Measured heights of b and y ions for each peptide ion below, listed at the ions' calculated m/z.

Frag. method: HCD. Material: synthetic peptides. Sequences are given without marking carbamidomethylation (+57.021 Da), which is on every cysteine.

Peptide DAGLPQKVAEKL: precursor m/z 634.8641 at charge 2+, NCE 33
132.102   1.0 (y1)
187.071   20.0 (b2)
244.093   100.0 (b3)
260.197   14.0 (y2)
357.177   9.0 (b4)
389.239   3.0 (y3)
456.779   32.0 (y8(2+))
460.277   5.0 (y4)
513.321   2.0 (y9(2+))
541.832   3.0 (y10(2+))
559.345   4.0 (y5)
577.351   3.0 (y11(2+))
687.440   4.0 (y6)
809.452   2.0 (b8)
815.499   2.0 (y7)
880.489   2.0 (b9)
912.551   31.0 (y8)
1009.531   3.0 (b10)
1082.657   1.0 (y10)

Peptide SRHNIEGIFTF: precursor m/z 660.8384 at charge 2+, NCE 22
166.086   15.0 (y1)
244.140   4.0 (b2)
267.134   47.0 (y2)
381.199   4.0 (b3)
397.699   13.0 (b7(2+))
414.202   25.0 (y3)
454.241   54.0 (b8(2+))
527.775   71.0 (b9(2+))
578.299   100.0 (b10(2+))
584.308   2.0 (y5)
608.326   15.0 (b5)
713.350   5.0 (y6)
737.369   18.0 (b6)
794.390   12.0 (b7)
826.435   1.0 (y7)
907.474   69.0 (b8)
1054.543   44.0 (b9)
1077.536   3.0 (y9)
1155.591   5.0 (b10)

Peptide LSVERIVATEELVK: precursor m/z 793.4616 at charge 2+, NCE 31
147.113   94.7 (y1)
201.123   8.4 (b2)
246.181   54.7 (y2)
359.265   27.4 (y3)
488.308   17.9 (y4)
549.811   20.0 (b10(2+))
579.348   10.5 (y10(2+))
614.333   61.0 (b11(2+))
617.350   8.4 (y5)
670.875   15.8 (b12(2+))
718.398   10.5 (y6)
789.435   17.9 (y7)
797.488   32.6 (b7)
868.525   22.1 (b8)
969.573   14.7 (b9)
1098.615   35.8 (b10)
1227.658   100.0 (b11)
1340.742   62.1 (b12)
1439.810   55.8 (b13)

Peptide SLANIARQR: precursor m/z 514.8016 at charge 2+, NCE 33
175.119   79.5 (y1)
201.123   100.0 (b2)
265.662   3.6 (y4(2+))
272.160   26.5 (b3)
303.178   19.3 (y2)
322.204   7.2 (y5(2+))
379.225   13.3 (y6(2+))
386.203   31.3 (b4)
414.744   43.4 (y7(2+))
459.279   3.6 (y3)
471.286   25.3 (y8(2+))
499.287   10.8 (b5)
530.316   20.5 (y4)
643.400   9.6 (y5)
726.426   26.5 (b7)
757.443   14.5 (y6)
828.480   27.7 (y7)
854.484   28.9 (b8)

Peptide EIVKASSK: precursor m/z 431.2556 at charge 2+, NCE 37
147.113   68.0 (y1)
234.145   42.0 (y2)
243.134   31.0 (b2)
310.192   12.0 (y6(2+))
321.177   65.0 (y3)
392.214   100.0 (y4)
520.309   76.0 (y5)
541.334   3.0 (b5)
619.377   76.0 (y6)

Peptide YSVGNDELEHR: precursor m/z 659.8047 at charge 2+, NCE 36
175.119   30.0 (y1)
251.103   32.0 (b2)
312.178   45.0 (y2)
399.691   2.0 (y6(2+))
441.220   18.0 (y3)
456.712   4.0 (y7(2+))
485.223   14.0 (y8(2+))
534.757   7.0 (y9(2+))
554.305   23.0 (y4)
578.273   2.0 (y10(2+))
683.347   35.0 (y5)
798.374   22.0 (y6)
878.389   6.0 (b8)
912.417   20.0 (y7)
969.438   100.0 (y8)
1007.432   2.0 (b9)
1068.507   29.0 (y9)
1155.539   18.0 (y10)

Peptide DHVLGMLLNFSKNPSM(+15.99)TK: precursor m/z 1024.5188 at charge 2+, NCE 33
147.113   2.0 (y1)
248.160   3.0 (y2)
253.093   100.0 (b2)
352.162   85.0 (b3)
395.196   4.0 (y3)
465.246   17.0 (b4)
482.228   2.0 (y4)
497.263   2.0 (b9(2+))
522.267   19.0 (b5)
579.281   21.0 (y5)
653.308   21.0 (b6)
693.324   9.0 (y6)
735.382   2.0 (b13(2+))
766.392   14.0 (b7)
792.400   1.0 (y14(2+))
821.419   4.0 (y7)
848.942   2.0 (y15(2+))
879.476   8.0 (b8)
898.476   2.0 (y16(2+))
908.451   6.0 (y8)
951.466   2.0 (b17(2+))
967.005   2.0 (y17(2+))
993.519   8.0 (b9)
1055.519   4.0 (y9)
1140.587   3.0 (b10)
1169.562   8.0 (y10)
1227.619   1.0 (b11)
1282.646   7.0 (y11)
1355.714   2.0 (b12)
1395.730   4.0 (y12)
1469.757   3.0 (b13)
1526.771   2.0 (y13)
1566.810   2.0 (b14)
1583.792   7.0 (y14)
1696.876   5.0 (y15)

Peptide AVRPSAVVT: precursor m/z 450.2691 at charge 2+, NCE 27
120.066   24.0 (y1)
219.134   14.0 (y2)
327.214   7.0 (b3)
341.206   6.0 (b7(2+))
390.740   3.0 (b8(2+))
582.336   21.0 (b6)
681.404   100.0 (b7)
780.473   35.0 (b8)

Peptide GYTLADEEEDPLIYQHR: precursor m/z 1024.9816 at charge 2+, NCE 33
175.119   16.0 (y1)
221.092   16.0 (b2)
312.178   15.0 (y2)
322.140   45.0 (b3)
435.224   6.0 (b4)
440.236   19.0 (y3)
506.261   5.0 (b5)
603.300   55.0 (y4)
621.288   2.0 (b6)
714.841   1.0 (y11(2+))
716.384   14.0 (y5)
750.330   2.0 (b7)
807.873   2.0 (y13(2+))
829.468   3.0 (y6)
864.415   2.0 (y14(2+))
879.373   2.0 (b8)
914.939   2.0 (y15(2+))
926.521   100.0 (y7)
1041.548   15.0 (y8)
1123.443   2.0 (b10)
1170.590   14.0 (y9)
1299.633   12.0 (y10)
1333.579   1.0 (b12)
1428.675   10.0 (y11)
1543.702   15.0 (y12)
1614.740   12.0 (y13)
1727.823   2.0 (y14)